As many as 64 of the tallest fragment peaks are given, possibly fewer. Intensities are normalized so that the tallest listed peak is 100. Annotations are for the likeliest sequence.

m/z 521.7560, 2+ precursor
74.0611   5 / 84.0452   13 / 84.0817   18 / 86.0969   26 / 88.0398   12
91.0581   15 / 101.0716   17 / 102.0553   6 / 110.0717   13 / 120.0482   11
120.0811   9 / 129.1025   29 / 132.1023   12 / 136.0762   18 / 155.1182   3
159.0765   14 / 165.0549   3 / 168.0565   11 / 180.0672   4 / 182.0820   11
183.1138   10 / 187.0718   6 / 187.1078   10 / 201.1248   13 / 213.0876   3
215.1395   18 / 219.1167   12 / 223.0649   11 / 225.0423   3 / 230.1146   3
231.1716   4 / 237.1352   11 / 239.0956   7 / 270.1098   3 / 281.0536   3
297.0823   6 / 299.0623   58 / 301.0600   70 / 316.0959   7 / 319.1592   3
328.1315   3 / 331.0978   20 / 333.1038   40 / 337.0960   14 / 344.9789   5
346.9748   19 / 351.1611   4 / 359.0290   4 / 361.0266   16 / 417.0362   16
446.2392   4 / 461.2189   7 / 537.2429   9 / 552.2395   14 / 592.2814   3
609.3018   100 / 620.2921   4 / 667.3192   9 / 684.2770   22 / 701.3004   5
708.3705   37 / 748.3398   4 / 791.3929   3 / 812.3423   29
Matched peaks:
132.10 → y1 +L
231.17 → y2 +V
237.14 → b2 +VH
537.24 → b5 +NEG
684.28 → b6 +M(+15.99)
812.34 → b7 +Q
748.34 → b7-CH4SO
84.05 → immonium E-H2O
86.10 → immonium L/I
101.07 → immonium Q
102.06 → immonium E
110.07 → immonium H
Suggested sequence: VHNEGM(+15.99)QVL
Probability correct: 90%
Mods: oxidation on M6
Matched intensity: 18%
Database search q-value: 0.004
Species: Homo sapiens
Precursor neutral mass: 1041.497 Da
Residues the ladder does not order: V1-H2, N3-G5

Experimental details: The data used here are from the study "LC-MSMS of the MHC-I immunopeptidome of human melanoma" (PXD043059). Sample source (organism): Homo sapiens. The sample: extract: MHC class I immunoprecipitated peptides. Enzyme field: none; sample not digested. The mass spectrometer was orbitrap.